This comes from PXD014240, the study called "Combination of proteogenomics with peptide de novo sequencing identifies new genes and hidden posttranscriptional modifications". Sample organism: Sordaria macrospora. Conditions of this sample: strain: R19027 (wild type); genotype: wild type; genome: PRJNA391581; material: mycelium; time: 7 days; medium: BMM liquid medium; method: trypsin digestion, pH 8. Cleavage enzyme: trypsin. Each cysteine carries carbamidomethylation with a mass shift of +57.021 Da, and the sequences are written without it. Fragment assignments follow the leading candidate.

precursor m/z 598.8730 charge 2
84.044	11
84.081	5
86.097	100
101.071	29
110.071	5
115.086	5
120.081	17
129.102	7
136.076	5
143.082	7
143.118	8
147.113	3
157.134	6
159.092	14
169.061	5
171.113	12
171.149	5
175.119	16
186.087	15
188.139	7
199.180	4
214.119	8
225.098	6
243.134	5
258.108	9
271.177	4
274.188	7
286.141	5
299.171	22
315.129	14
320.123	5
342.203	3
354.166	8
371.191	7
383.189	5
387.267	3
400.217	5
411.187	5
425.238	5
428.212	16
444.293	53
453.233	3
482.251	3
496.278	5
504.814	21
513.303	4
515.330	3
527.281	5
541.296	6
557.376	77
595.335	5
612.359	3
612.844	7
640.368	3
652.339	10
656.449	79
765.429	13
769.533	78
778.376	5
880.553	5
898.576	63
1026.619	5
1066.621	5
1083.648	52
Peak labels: 84.044 immonium E-H2O; 86.097 immonium L/I; 101.071 immonium Q; 143.118 a2; 171.113 b2; 175.119 y1; 186.087 int GQ; 243.134 int EL; 258.108 int QE; 271.177 a3; 274.188 y2; 299.171 b3; 315.129 int GQE; 342.203 int ELV; 371.191 int QEL; 387.267 y3; 400.217 a4; 411.187 b4-NH3; 428.212 b4; 444.293 y4; 504.814 y9-H2O^2; 513.303 a5; 541.296 b5; 557.376 y5; 640.368 b6; 656.449 y6; 769.533 y7; 880.553 y8-H2O; 898.576 y8; 1026.619 y9; 1066.621 y10-NH3; 1083.648 y10
Interpretation: IGQELVLGLVR (confidence 0.99)
Formula: C54H97N15O15
Monoisotopic mass: 1195.7289 Da
Mass error: +2.2 ppm
Share of listed intensity explained: 79%
Cleavages seen: 10 of 10
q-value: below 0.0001
From protein: Peptidase C15, pyroglutamyl peptidase I-like protein (SMACR_05193, A0A8S8ZQV3)
Protein's organism: Sordaria macrospora